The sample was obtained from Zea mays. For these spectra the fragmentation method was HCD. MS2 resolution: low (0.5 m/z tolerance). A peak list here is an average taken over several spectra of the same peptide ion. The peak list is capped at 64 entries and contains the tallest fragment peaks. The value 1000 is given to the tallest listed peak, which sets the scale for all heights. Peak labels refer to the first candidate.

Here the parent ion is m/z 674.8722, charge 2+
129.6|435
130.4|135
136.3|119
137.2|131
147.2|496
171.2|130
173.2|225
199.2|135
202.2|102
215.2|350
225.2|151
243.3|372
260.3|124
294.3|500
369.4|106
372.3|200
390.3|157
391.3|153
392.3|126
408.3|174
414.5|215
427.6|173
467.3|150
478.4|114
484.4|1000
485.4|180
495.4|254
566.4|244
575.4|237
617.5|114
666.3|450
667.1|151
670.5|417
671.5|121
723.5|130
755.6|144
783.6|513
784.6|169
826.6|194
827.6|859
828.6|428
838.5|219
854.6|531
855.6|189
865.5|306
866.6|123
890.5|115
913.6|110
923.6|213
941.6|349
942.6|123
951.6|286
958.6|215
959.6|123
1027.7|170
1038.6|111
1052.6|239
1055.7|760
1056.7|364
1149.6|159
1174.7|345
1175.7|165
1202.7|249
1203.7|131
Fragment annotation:
147.2	y1
294.3	y2
369.4	b3
390.3	y3-H2O
408.3	y3
467.3	b4-NH3
478.4	y4-NH3
484.4	b4
485.4	b4 13C
495.4	y4
566.4	y5
666.3	parent-H2O^2
670.5	b5
671.5	b5 13C
783.6	b6
784.6	b6 13C
854.6	b7
855.6	b7 13C
865.5	y7
866.6	y7 13C
913.6	a8
923.6	b8-H2O
941.6	b8
942.6	b8 13C
1027.7	a9
1038.6	b9-NH3
1055.7	b9
1056.7	b9 13C
1202.7	b10
1203.7	b10 13C
Assignment: RIVDWLASNFK
Certainty: confident, 99%
PTMs: none
Formula: C63H97N17O16
Matched intensity: 54%
Bond coverage: 8 of 10